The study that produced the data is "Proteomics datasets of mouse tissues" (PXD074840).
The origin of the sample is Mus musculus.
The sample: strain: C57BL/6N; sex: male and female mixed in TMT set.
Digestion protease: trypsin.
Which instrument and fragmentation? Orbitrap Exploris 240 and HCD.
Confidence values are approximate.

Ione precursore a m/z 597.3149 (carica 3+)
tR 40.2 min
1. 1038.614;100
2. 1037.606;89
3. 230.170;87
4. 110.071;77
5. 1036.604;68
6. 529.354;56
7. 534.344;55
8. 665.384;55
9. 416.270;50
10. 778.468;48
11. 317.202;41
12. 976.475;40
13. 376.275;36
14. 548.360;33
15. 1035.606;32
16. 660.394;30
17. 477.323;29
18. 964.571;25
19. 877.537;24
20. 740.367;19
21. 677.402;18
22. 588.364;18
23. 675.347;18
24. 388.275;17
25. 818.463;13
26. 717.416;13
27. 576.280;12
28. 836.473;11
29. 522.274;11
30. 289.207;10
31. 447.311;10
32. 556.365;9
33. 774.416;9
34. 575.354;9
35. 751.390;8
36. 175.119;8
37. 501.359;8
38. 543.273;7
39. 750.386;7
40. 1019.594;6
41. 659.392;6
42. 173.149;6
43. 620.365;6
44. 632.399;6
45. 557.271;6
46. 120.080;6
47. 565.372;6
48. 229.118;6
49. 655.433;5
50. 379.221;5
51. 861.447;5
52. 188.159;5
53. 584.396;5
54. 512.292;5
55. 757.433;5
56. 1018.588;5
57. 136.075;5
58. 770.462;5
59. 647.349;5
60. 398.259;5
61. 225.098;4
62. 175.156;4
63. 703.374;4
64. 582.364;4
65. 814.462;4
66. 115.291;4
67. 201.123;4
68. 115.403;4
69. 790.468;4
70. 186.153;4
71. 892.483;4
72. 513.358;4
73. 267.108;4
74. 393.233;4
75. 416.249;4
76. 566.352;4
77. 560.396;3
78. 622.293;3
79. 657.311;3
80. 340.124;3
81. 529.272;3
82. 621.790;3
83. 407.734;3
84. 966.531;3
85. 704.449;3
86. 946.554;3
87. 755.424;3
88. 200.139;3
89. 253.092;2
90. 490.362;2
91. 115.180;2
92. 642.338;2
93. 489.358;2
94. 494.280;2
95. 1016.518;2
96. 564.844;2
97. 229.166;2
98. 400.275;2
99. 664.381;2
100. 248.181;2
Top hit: [TMT6plex]-WC[Carbamidomethyl]VVSDHEATK[TMT6plex]
Certainty: high
Competing matches: none
Calculated mass: 1788.9234 Da | Error: -0.3 ppm | Cleavages seen: 10 of 10 | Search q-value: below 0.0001 | From protein: Inhibitor of carbonic anhydrase (Inhca, Q9DBD0) | Organism: Mus musculus
Fragment matches:
110.071: imm H
230.170: tag ion
340.124: internal SDH
376.275: y1
407.734: y5++
416.249: b1
477.323: y2
548.360: y3
557.271: b7++
576.280: b2
621.790: b8++
622.293: b8++ isotope
647.349: a3
657.311: b9++
659.392: y4-H2O
675.347: b3
677.402: y4
774.416: b4
814.462: y5
861.447: b5
976.475: b6
1016.518: y7
Probably mixed in: [TMT6plex]-SVLMGTK[TMT6plex], charge 2, m/z 597.37; its peaks: b2 416.270, b3 529.354, y3 534.344, b4 660.394, y4 665.384, b5 717.416, y5 778.468, b6 818.463, y6 877.537